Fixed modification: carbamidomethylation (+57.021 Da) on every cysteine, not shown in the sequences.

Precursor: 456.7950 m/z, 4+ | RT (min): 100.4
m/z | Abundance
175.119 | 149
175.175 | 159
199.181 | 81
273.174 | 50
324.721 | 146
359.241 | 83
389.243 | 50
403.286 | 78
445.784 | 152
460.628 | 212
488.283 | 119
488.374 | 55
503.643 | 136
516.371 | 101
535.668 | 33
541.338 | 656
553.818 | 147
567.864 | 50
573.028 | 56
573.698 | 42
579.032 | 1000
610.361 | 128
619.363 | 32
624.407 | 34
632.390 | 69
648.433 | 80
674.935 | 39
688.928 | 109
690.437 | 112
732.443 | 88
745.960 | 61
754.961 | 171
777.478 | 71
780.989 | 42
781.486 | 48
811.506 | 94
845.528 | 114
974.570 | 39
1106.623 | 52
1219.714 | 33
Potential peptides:
1. (+32.06)-GILEK(+32.06)ISEIEK(+32.06)EIAR (90%)
Modifications: a deuterated dimethyl label on the N-terminus, a deuterated dimethyl label on K5 and a deuterated dimethyl label on K11
Molecular formula: C82H134[2H]12N20O25
Share of listed intensity explained: 79%
Cleavages seen: 13 of 14
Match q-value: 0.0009
Protein's organism: Mus musculus
Stretches of unproven order: I13-A14
Peak annotations: y1 at 175.119, a2 at 175.175, y5++ at 324.721, y3 at 359.241, y6++ at 389.243, b7++ at 403.286, y7++ at 445.784, y11+++ at 460.628, y4 at 488.283, y12+++ at 503.643, internal ILEK(+32.06) at 516.371, y13+++ at 541.338, y9++ at 553.818, y14+++ at 579.032, y10++ at 610.361, y5 at 648.433, y11++ at 690.437, y12-H2O++ at 745.960, y12++ at 754.961, y6 at 777.478, y13++ at 811.506, y10 at 1219.714

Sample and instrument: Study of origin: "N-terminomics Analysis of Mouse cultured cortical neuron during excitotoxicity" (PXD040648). Source organism: Mus musculus. The study asks which neuronal proteins are proteolytically processed during glutamate-induced excitotoxicity, using N-terminomics (TAILS) on cultured mouse cortical neurons. Untreated neurons and neurons treated with 100 µM glutamate, with or without 20 µM calpeptin, for 30 or 240 min were differentially dimethyl-labelled and combined 1:1, in three biological replicates. These runs appear to be fractions of a calpeptin plus glutamate, 240 min, replicate 3 mix. RIPA lysates, acetone precipitation, reduction/alkylation, light/heavy formaldehyde dimethylation, 1:1 mixing, trypsin digestion, polyglycerol-aldehyde negative selection of N-terminal peptides (TAILS), SDB-RPS desalting, fractionation, LC-MS/MS on LTQ-Orbitrap. Sample details: strain: C57BL/6; material: primary cortical neurons (embryonic, 7 days in vitro); medium: neurobasal medium with B27; extract: N-terminal peptide enrichment (TAILS); fraction: fraction 2. Digest: trypsin. Acquisition: HCD on LTQ Orbitrap.